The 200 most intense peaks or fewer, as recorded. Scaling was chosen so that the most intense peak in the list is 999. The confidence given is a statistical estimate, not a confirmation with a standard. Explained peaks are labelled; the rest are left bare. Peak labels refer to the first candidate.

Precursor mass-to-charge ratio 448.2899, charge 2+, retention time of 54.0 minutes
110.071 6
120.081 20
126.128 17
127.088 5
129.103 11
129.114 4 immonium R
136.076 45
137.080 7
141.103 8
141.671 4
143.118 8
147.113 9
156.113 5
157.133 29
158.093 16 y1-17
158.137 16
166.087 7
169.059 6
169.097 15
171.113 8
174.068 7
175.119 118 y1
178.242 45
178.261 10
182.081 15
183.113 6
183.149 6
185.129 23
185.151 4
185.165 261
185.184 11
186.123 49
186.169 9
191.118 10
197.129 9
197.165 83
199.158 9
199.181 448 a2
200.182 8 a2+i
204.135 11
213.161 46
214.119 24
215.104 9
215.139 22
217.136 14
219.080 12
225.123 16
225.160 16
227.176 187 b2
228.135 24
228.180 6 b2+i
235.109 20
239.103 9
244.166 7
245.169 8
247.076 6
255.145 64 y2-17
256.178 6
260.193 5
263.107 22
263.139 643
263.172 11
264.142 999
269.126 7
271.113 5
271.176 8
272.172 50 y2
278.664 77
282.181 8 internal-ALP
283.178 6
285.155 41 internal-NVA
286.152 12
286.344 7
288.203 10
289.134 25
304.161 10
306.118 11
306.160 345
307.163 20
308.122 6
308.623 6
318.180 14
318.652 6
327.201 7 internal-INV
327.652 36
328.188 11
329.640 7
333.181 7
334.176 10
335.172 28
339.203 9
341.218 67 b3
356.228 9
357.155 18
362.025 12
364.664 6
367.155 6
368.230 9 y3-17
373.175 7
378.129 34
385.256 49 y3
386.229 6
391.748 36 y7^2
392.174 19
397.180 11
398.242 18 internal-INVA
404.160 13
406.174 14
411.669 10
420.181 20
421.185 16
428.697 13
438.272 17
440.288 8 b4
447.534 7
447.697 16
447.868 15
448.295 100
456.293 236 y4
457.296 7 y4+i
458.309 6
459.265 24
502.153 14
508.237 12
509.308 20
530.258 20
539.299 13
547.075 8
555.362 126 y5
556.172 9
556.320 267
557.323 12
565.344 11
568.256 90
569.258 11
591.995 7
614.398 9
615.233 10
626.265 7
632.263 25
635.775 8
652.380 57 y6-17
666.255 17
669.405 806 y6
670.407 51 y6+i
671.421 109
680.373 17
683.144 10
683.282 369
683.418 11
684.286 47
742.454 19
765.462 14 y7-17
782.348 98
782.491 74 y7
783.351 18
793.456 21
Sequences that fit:
1. LINVALPR [near certain]
Mods: none; Molecular formula: C41H74N12O10; Explained intensity: 33%; Bond coverage: 7 of 7; Neutral mass: 894.565 Da; Residues whose order the peaks leave open: none

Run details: Taxonomy: Moorella thermoacetica ATCC 39073. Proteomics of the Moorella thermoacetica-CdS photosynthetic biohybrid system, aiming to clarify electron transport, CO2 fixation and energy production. Sample conditions: strain: ATCC 39073. Enzymatic digestion was performed using trypsin. Instrument = Orbitrap Fusion Lumos; fragmentation = HCD.